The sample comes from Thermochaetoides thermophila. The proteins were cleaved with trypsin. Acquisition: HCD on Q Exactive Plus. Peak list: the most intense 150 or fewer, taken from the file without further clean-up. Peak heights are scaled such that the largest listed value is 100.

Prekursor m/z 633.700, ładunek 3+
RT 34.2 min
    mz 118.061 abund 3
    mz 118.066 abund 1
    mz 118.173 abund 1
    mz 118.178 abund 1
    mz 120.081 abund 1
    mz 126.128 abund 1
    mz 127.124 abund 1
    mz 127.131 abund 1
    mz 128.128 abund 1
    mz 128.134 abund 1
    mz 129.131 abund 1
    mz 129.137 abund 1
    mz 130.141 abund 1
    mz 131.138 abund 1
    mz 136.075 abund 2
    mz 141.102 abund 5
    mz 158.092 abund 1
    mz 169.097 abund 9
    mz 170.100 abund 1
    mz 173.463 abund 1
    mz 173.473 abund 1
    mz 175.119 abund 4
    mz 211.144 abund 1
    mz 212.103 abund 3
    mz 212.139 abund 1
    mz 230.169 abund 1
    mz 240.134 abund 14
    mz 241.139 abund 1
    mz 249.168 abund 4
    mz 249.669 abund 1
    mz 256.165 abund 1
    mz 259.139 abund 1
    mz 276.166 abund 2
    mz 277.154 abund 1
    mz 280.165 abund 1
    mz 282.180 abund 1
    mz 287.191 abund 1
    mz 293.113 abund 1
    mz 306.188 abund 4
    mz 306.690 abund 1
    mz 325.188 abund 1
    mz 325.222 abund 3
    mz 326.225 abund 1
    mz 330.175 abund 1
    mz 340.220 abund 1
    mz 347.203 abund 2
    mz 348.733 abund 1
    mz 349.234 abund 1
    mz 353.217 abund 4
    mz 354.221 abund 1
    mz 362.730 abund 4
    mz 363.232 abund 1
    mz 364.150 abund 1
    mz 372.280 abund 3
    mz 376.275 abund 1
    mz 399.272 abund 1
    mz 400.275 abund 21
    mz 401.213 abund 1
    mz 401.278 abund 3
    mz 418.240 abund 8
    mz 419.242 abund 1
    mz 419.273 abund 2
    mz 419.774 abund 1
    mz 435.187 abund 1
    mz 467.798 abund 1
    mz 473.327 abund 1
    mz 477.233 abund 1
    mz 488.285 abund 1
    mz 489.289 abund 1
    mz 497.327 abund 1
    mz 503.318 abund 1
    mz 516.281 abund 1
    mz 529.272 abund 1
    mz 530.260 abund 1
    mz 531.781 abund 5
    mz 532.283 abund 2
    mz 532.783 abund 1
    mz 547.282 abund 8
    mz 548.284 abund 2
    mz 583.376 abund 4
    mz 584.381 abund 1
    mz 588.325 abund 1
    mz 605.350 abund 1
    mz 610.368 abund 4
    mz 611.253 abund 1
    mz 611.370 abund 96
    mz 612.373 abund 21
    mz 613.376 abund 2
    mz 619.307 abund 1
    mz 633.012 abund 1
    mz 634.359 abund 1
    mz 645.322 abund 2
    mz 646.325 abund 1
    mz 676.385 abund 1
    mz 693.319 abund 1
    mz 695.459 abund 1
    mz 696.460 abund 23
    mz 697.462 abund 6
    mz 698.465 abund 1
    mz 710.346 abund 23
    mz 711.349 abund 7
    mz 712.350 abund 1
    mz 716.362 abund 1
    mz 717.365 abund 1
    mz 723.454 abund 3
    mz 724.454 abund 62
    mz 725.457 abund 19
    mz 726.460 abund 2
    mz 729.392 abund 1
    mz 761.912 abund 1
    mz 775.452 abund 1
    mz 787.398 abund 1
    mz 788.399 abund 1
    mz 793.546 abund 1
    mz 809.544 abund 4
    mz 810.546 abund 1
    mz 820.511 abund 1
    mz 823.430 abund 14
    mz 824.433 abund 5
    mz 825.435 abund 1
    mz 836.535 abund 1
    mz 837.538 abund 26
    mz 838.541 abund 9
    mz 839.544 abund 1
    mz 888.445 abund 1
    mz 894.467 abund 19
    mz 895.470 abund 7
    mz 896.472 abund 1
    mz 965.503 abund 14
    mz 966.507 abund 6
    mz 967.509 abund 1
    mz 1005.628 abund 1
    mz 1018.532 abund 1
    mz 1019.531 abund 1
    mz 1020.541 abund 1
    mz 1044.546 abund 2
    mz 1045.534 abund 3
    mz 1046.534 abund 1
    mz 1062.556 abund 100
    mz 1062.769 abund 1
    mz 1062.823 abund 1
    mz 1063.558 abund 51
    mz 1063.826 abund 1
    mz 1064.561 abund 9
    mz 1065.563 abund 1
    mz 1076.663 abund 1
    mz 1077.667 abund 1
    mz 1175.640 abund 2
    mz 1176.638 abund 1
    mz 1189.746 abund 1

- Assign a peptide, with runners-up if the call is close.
  [TMT6plex]-GLPNILPAALYEAATR, 0.99

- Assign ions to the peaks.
  1062.56 = y10 | 611.37 = b4 | 724.45 = b5 | 1063.56 = y10 isotope | 837.54 = b6 | 710.35 = y6 | 696.46 = a5 | 612.37 = b4 isotope | 400.28 = b2 | 725.46 = b5 isotope | 894.47 = y8 | 823.43 = y7 | 240.13 = int(PAA) | 965.50 = y9 | 169.10 = int(PA) | 838.54 = b6 isotope | 1064.56 = y10 2nd isotope | 418.24 = y4 | 547.28 = y5 | 711.35 = y6 isotope | 895.47 = y8 isotope | 697.46 = a5 isotope | 966.51 = y9 isotope | 141.10 = int(PA-CO) | 531.78 = y10 2+ | 824.43 = y7 isotope | 353.22 = int(LPAA) | 583.38 = a4 | 175.12 = y1 | 809.54 = a6 | 1045.53 = y10-NH3 | 372.28 = a2 | 212.10 = int(PN) | 401.28 = b2 isotope | 532.28 = y10 2+ isotope | 613.38 = b4 2nd isotope | 347.20 = y3 | 726.46 = b5 2nd isotope | 1044.55 = y10-H2O | 548.28 = y5 isotope | 1175.64 = y11 | 276.17 = y2 | 136.08 = Y immonium | 645.32 = int(PAALYE) | 516.28 = int(PAALY) | 1176.64 = y11 isotope | 287.19 = b1 | 1076.66 = b9 | 230.17 = cleaved tag | 839.54 = b6 2nd isotope | 896.47 = y8 2nd isotope | 259.14 = y2-NH3 | 810.55 = a6 isotope | 1046.53 = y10-NH3 isotope | 241.14 = int(PAA) isotope | 419.24 = y4 isotope | 825.44 = y7 2nd isotope | 584.38 = a4 isotope | 698.47 = a5 2nd isotope | 293.11 = int(YE) | 325.19 = int(LPN) | 967.51 = y9 2nd isotope | 693.32 = y6-NH3 | 364.15 = int(YEA) | 712.35 = y6 2nd isotope | 282.18 = int(LPA) | 532.78 = y10 2+ 2nd isotope | 330.18 = y3-NH3 | 170.10 = int(PA) isotope | 129.14 = tag reporter | 131.14 = tag reporter | 211.14 = int(LP) | 401.21 = y4-NH3 | 130.14 = tag reporter | 477.23 = int(ALYE) | 820.51 = b6-NH3 | 158.09 = y1-NH3 | 354.22 = int(LPAA) isotope | 529.27 = y5-H2O | 127.12 = tag reporter | 126.13 = tag reporter | 127.13 = tag reporter | 646.33 = int(PAALYE) isotope | 1077.67 = b9 isotope | 497.33 = b3 | 435.19 = int(YEAA) | 530.26 = y5-NH3 | 1005.63 = b8 | 128.13 = tag reporter | 277.15 = int(LY) | 256.17 = int(AAL) | 129.13 = tag reporter | 128.13 = tag reporter | 1065.56 = y10 3rd isotope | 588.33 = y11 2+ | 1189.75 = b10

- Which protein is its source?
  Putative calcium ion binding protein (CTHT_0015240, G0S1Y0, Chaetomium thermophilum), residues 216 to 231.